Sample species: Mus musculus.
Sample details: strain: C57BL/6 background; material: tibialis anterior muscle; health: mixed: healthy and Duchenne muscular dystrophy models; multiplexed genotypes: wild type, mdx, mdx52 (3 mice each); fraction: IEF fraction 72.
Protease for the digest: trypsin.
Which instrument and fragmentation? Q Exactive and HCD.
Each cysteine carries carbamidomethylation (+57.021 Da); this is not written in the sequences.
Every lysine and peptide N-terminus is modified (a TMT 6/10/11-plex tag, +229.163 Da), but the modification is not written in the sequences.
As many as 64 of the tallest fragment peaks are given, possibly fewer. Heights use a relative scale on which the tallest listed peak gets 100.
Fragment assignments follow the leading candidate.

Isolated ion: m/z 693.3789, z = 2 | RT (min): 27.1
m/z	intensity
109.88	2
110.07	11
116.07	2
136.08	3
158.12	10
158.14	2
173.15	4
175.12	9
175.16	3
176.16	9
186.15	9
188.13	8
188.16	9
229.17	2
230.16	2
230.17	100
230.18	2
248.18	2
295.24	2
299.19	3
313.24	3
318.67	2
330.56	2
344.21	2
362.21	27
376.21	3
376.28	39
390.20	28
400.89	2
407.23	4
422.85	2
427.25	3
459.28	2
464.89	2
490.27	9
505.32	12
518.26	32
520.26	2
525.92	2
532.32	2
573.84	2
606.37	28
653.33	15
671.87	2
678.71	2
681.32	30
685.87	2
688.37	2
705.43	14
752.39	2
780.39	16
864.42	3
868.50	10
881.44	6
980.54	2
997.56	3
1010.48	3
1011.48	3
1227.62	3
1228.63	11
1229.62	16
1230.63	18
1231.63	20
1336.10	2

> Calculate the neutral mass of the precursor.
The expression (m/z − 1.00728) × 2 evaluates to 1384.743 Da.

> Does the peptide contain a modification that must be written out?
No, there is none to report.

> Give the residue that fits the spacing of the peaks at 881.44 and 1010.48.
gap=129.04; residue=glutamate (E); residue mass=129.04

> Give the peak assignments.
376.28 = y1; 505.32 = y2; 606.37 = y3; 705.43 = y4; 868.50 = y5; 390.20 = b1; 518.26 = b2; 681.32 = b3; 780.39 = b4; 881.44 = b5; 1010.48 = b6; 344.21 = y4-H2O^2+; 362.21 = a1; 490.27 = a2; 653.33 = a3; 752.39 = a4; 136.08 = immonium Y; 230.17 = tag ion; 1011.48 = b6 M+1

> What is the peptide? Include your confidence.
1) CQYVTEK (high)

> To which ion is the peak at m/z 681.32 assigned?
The ion b3 gives the peak at m/z 681.32; it corresponds to the first 3 residues (CQY), charge 1+.

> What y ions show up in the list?
y1, y2, y3, y4 and y5.

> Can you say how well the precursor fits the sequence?
The calculated value is m/z 693.3786, and the resulting error is +0.4 ppm.

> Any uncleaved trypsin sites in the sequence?
None were missed.